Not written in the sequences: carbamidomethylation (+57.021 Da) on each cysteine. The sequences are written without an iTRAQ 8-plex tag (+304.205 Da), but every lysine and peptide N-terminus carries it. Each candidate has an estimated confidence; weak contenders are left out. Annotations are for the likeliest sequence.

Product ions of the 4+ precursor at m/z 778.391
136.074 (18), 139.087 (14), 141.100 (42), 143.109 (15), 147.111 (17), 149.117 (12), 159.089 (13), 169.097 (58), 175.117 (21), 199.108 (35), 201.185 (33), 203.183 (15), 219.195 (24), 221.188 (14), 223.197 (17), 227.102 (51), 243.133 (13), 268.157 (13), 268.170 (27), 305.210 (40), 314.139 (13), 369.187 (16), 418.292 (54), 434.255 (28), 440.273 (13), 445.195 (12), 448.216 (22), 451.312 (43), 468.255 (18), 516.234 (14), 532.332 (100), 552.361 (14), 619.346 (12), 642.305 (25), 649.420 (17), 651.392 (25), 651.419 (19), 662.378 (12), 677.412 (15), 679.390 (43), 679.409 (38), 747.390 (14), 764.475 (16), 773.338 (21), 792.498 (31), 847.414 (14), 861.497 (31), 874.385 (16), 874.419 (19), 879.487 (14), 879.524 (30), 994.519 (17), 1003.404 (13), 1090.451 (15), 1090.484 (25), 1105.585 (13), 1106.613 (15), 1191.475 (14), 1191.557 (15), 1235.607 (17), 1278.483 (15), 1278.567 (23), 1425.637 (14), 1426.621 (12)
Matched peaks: 175.117 [y_1+ +R]; 448.216 [y_4+ +SAD]; 642.305 [y_6+ +GH]; 773.338 [y_7+ +M]; 874.385 [y_8+ +T]; 1090.451 [y_10+ +SE]; 418.292 [b_1+ +L]; 532.332 [b_2+ +N]; 679.409 [b_3+ +F]; 792.498 [b_4+ +L]; 879.524 [b_5+ +S]; 662.378 [b_3-NH3+]; 861.497 [b_5-H2O+]; 651.419 [a_3+]
Top hit: LNFLSPELPAVAEFSTSETMGHSADR
P(correct): 0.90
Monoisotopic mass: 3109.5333 Da
Share of listed intensity explained: 30%
Bond coverage: 11 of 25
From protein: Trifunctional enzyme subunit beta, mitochondrial (HADHB, A0ABI7XL76)
Species: Felis catus
Observed mass: 3109.535 Da

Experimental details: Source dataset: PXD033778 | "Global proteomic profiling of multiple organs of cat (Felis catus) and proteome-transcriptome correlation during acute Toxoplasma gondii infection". The material is from Felis catus. Experimental condition: time: 7 days post-infection. Proteins were digested with trypsin. Note that the instrument was TripleTOF 5600.